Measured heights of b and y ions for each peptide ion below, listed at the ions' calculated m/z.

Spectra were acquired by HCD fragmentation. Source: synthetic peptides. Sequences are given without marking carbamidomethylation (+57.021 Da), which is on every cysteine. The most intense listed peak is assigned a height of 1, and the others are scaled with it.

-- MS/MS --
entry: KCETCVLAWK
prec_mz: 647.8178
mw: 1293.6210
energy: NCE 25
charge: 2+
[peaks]
147.113 [0.31] y1
289.133 [0.19] b2
333.192 [0.48] y2
389.665 [0.02] b6^2+
404.229 [0.29] y3
418.175 [0.08] b3
446.207 [0.06] b7^2+
481.725 [0.07] b8^2+
517.313 [0.12] y4
519.223 [0.03] b4
574.765 [0.11] b9^2+
583.770 [0.28] y9^2+
616.382 [0.04] y5
679.254 [0.04] b5
776.412 [0.08] y6
778.322 [0.14] b6
877.460 [0.24] y7
891.406 [0.22] b7
962.443 [0.64] b8
1006.503 [0.40] y8
1148.523 [0.28] b9
1166.533 [1.00] y9

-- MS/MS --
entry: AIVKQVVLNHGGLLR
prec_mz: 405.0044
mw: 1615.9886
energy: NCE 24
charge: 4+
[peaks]
175.119 [0.03] y1
185.128 [0.13] b2
284.197 [0.01] b3
326.698 [0.15] y6^2+
326.866 [0.02] y9^3+
383.720 [0.12] y7^2+
412.292 [0.03] b4
440.262 [0.51] y8^2+
445.274 [0.23] y12^3+
458.309 [0.03] y4
478.296 [1.00] y13^3+
489.796 [0.34] y9^2+
515.330 [0.13] y5
515.991 [0.16] y14^3+
539.330 [0.16] y10^2+
540.350 [0.12] b5
603.359 [0.27] y11^2+
639.419 [0.13] b6
652.389 [0.04] y6
667.407 [0.05] y12^2+
766.432 [0.03] y7
879.516 [0.01] y8
978.584 [0.01] y9

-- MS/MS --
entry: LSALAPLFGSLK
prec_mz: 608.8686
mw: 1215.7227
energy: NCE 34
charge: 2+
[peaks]
147.113 [0.03] y1
201.123 [0.13] b2
260.197 [0.02] y2
272.160 [0.35] b3
347.229 [0.05] y3
381.231 [0.14] y7^2+
385.245 [0.04] b4
404.250 [0.13] y4
416.750 [0.03] y8^2+
456.282 [0.03] b5
551.319 [0.20] y5
552.327 [0.02] y11^2+
664.403 [0.06] y6
761.456 [1.00] y7
832.493 [0.48] y8
945.577 [0.16] y9
1016.614 [0.17] y10
1103.646 [0.12] y11

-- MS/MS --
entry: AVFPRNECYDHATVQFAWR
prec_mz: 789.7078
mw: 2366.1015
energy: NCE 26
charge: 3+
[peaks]
175.119 [0.20] y1
558.291 [0.50] y9^2+
695.304 [0.90] b11^2+
707.362 [0.40] y5
730.822 [1.00] b12^2+
777.351 [0.10] y12^2+
781.346 [0.80] b13^2+
806.431 [0.40] y6
830.880 [0.20] b14^2+
894.910 [0.20] b15^2+
907.478 [1.00] y7
978.516 [0.70] y8
1003.963 [0.20] b17^2+
1025.471 [0.20] y16^2+
1099.005 [0.10] y17^2+
1252.542 [0.40] b10

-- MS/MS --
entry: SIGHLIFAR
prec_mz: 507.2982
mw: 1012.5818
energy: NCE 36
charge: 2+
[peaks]
175.119 [0.26] y1
201.123 [0.10] b2
246.156 [0.07] y2
258.145 [0.02] b3
378.729 [0.27] y6^2+
393.224 [0.23] y3
395.204 [0.14] b4
407.240 [0.17] y7^2+
463.782 [0.03] y8^2+
506.309 [0.72] y4
508.288 [0.06] b5
619.393 [1.00] y5
621.372 [0.02] b6
756.452 [0.12] y6
813.473 [0.66] y7

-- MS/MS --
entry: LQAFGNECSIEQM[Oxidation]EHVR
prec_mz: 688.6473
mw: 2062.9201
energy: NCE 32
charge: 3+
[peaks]
175.119 [0.29] y1
206.127 [0.01] y3^2+
242.150 [1.00] b2
274.187 [0.19] y2
313.187 [0.36] b3
344.166 [0.01] y5^2+
408.195 [0.01] y6^2+
411.246 [0.25] y3
460.255 [0.02] b4
472.716 [0.04] y7^2+
529.258 [0.02] y8^2+
540.289 [0.18] y4
572.774 [0.05] y9^2+
652.790 [0.10] y10^2+
687.324 [0.16] y5
717.311 [0.07] y11^2+
760.362 [0.01] b7
774.333 [0.06] y12^2+
802.843 [0.23] y13^2+
815.383 [0.25] y6
876.377 [0.17] y14^2+
911.896 [0.25] y15^2+
944.425 [0.42] y7
945.411 [0.20] b16^2+
1057.510 [0.11] y8
1144.542 [0.17] y9
1304.572 [0.12] y10
1433.615 [0.04] y11
1604.679 [0.01] y13